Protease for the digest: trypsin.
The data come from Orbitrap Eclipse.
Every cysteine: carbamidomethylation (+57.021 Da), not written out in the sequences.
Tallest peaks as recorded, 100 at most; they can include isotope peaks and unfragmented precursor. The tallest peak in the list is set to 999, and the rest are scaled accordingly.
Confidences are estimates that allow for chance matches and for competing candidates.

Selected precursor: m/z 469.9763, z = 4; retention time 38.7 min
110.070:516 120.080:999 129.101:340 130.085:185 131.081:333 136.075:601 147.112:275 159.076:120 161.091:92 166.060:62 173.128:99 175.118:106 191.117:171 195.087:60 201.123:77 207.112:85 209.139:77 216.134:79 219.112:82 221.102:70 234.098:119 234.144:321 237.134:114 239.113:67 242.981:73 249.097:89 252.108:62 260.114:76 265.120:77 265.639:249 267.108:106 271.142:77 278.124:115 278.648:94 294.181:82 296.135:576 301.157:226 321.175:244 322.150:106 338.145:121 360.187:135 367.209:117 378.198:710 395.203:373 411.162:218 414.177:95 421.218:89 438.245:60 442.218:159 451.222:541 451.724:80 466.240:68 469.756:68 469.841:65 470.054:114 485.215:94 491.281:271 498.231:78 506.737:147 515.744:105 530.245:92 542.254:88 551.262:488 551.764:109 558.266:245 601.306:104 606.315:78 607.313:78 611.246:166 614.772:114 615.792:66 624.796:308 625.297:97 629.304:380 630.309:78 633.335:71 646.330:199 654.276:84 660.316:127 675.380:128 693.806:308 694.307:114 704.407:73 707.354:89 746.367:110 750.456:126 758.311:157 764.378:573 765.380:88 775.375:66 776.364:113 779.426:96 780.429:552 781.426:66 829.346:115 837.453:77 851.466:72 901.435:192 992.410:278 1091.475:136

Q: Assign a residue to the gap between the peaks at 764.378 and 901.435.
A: The gap is 137.057, which matches histidine (H), residue mass 137.059.

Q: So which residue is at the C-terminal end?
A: Lysine, i.e. K.

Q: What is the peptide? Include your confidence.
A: GTHVYAFAEHGTDLGSSK
P(correct): 99%

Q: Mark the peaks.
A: 147.112 y1; 234.144 y2; 321.175 y3; 161.091 y3 2+; 378.198 y4; 491.281 y5; 606.315 y6; 707.354 y7; 764.378 y8; 901.435 y9; 451.222 y9 2+; 515.744 y10 2+; 551.262 y11 2+; 624.796 y12 2+; 660.316 y13 2+; 159.076 b2; 296.135 b3; 395.203 b4; 558.266 b5; 629.304 b6; 776.364 b7; 693.806 b13 2+; 129.101 y1-H2O; 130.085 y1-NH3; 216.134 y2-H2O; 360.187 y4-H2O; 746.367 y8-H2O; 442.218 y9-H2O 2+; 506.737 y10-H2O 2+; 542.254 y11-H2O 2+; 615.792 y12-H2O 2+; 278.124 b3-H2O; 131.081 a2; 367.209 a4; 601.306 a6; 191.117 int AF-CO; 195.087 int HG; 209.139 int HV-CO; 219.112 int AF; 221.102 int TH-H2O; 237.134 int HV; 239.113 int TH; 249.097 int EH-H2O; 267.108 int EH; 338.145 int AEH; 411.162 int HGTD; 485.215 int FAEH; 110.070 imm H; 120.080 imm F; 136.075 imm Y; 451.724 y9 2+ isotope; 551.764 y11 2+ isotope; 625.297 y12 2+ isotope; 630.309 b6 isotope; 694.307 b13 2+ isotope; 765.380 y8 isotope

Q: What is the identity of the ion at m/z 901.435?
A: The ion y9 accounts for m/z 901.435: the last 9 residues (HGTDLGSSK), charge 1+.